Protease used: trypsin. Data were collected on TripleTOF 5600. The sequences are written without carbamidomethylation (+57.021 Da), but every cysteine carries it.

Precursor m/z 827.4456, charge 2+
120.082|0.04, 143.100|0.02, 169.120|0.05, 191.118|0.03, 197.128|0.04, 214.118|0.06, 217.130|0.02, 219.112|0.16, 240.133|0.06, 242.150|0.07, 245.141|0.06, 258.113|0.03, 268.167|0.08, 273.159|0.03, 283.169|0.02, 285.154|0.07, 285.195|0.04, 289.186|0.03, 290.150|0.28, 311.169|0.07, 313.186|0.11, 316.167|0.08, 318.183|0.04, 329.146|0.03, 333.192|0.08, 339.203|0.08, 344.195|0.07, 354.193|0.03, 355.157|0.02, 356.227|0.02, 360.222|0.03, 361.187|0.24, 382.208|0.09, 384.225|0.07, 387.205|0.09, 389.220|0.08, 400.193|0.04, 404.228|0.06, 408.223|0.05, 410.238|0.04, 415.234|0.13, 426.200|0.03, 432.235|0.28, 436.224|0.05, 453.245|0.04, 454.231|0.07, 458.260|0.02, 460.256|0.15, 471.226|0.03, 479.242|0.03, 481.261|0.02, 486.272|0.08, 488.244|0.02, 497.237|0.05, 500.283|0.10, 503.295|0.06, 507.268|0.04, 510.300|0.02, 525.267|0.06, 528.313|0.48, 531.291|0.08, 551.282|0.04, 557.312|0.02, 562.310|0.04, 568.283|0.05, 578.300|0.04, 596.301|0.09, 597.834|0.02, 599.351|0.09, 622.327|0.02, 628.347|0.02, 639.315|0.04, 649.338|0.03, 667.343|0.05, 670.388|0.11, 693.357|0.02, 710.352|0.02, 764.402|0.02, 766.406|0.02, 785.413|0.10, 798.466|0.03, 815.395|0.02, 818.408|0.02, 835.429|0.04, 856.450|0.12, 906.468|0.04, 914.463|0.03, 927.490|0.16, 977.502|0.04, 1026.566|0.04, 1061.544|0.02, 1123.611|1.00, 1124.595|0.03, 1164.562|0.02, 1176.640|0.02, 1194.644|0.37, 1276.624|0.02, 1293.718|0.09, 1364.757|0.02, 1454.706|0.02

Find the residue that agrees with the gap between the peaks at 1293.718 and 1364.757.
Taking the difference yields 71.039, in agreement with alanine (A), residue mass 71.037.

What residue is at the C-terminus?
K, that is, lysine.

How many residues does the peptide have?
Residues: 19.

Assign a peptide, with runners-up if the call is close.
1) FAAAVAPVAADAAPAAAAK (prob. 99%)

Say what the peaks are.
1123.611 y13, 528.313 y6, 1194.644 y14, 290.150 b3, 361.187 b4, 219.112 b2, 927.490 y11, 460.256 b5, 856.450 y10, 313.186 internal-AAAV, 670.388 y8, 785.413 y9, 382.208 internal-PAAAA, 1293.718 y15, 599.351 y7, 531.291 b6, 339.203 internal-AVAP, 268.167 internal-VAP, 333.192 a4, 311.169 internal-AAPA, 242.150 internal-AAV, 454.231 internal-PVAAD, 285.154 internal-AAAA, 503.295 a6, 525.267 internal-PVAADA, 240.133 internal-AAP, 214.118 internal-AAA, 1026.566 y12, 197.128 internal-PV, 562.310 y13 2+, 120.082 imm. F, 329.146 internal-AADA, 191.118 a2, 360.222 y4, 289.186 y3, 628.347 b7, 597.834 y14 2+, 1176.640 y14-H2O, 1364.757 y16

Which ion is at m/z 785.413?
Identity of m/z 785.413: y9 - the last 9 residues (DAAPAAAAK), charge 1+.

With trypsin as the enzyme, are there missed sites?
No, none.

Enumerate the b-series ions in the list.
b2, b3, b4, b5, b6 and b7.

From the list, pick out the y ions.
y3, y4, y6, y7, y8, y9, y10, y11, y12, y13, y14, y15 and y16.